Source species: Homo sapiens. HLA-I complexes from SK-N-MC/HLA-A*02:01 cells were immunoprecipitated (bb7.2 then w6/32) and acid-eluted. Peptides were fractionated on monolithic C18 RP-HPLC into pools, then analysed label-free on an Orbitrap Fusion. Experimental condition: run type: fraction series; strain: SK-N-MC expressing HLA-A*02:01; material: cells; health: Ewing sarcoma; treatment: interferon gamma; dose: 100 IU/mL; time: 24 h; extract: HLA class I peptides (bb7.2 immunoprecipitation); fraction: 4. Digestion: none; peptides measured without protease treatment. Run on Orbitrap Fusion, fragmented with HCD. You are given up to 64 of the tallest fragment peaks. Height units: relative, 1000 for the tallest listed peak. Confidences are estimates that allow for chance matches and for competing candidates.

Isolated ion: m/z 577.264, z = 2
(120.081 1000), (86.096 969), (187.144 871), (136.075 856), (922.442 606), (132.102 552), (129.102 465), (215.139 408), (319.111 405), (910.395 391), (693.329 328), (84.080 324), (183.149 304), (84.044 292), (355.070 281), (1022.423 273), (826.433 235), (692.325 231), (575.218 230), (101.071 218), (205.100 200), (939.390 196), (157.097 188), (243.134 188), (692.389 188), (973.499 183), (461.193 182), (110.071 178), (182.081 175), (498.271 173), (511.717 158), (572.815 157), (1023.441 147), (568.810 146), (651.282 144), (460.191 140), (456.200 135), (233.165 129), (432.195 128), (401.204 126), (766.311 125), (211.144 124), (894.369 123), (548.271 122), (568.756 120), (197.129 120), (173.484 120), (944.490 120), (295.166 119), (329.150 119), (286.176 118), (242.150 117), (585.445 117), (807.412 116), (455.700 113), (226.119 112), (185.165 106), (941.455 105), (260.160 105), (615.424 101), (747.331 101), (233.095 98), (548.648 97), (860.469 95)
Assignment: TLADFCDQQL
Posterior probability: 99%
PTMs: none
Formula: C49H76N12O18S
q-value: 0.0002
Neutral mass: 1152.513 Da
Marked peaks:
m/z 132.102: y1
m/z 260.160: y2
m/z 939.390: y8
m/z 215.139: b2
m/z 286.176: b3
m/z 401.204: b4
m/z 548.271: b5
m/z 651.282: b6
m/z 766.311: b7
m/z 894.369: b8
m/z 1022.423: b9
m/z 242.150: y2-H2O
m/z 243.134: y2-NH3
m/z 197.129: b2-H2O
m/z 187.144: a2
m/z 568.756: parent-NH3++
m/z 84.044: imm(Q-NH3)
m/z 86.096: imm(L/I)
m/z 101.071: imm(Q)
m/z 120.081: imm(F)